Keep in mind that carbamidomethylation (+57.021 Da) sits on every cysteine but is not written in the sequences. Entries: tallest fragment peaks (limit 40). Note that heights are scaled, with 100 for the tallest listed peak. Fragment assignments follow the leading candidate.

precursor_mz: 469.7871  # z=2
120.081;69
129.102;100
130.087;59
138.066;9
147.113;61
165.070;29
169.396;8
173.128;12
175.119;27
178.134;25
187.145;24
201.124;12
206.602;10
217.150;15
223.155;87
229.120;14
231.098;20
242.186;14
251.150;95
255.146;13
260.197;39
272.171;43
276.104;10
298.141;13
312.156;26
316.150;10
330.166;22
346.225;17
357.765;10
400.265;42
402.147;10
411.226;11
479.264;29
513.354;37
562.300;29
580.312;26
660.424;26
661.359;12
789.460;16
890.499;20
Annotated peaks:
147.113	y1 +K
260.197	y2 +L
251.150	b2 +HL
479.264	b4 +LD
580.312	b5 +T
129.102	y1-H2O
130.087	y1-NH3
242.186	y2-H2O
346.225	b3-H2O
562.300	b5-H2O
661.359	b6-H2O
223.155	a2
298.141	internal DTV-H2O
312.156	internal LDT-H2O
316.150	internal DTV
330.166	internal LDT
First choice: HLLDTVLK [very strong, 99%]
Elemental formula: C43H75N11O12; Calculated monoisotopic mass: 937.5597 Da; Cleavages seen: 5 of 7; Observed mass: 937.560 Da; Order not shown by the fragments: H1-L2, L3-D4
Probably co-isolated: M(+15.99)QGSVTEFLKPR, 3+, precursor 470.25. Ions: y1 175.119, y2 272.171, b2 276.104, y3 400.265, y4 513.354, y5 660.424, y6 789.460

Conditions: Organisms in this study: Candida albicans and Proteus mirabilis HI4320. Pellets were bead-beaten in SDS lysis buffer; supernatants were concentrated on C4 SPE. Proteins were reduced, alkylated, acetone-precipitated and digested with trypsin/LysC. Nano-LC on a 50 cm C18 column, positive ESI, Q Exactive HF data-dependent Top15 HCD, label-free. Experimental condition: strain: HI4320; medium: KBM cell culture medium; treatment: none (unconditioned medium); time: 5 h. The proteins were cleaved with trypsin. Mass spectrometer used: Q Exactive HF.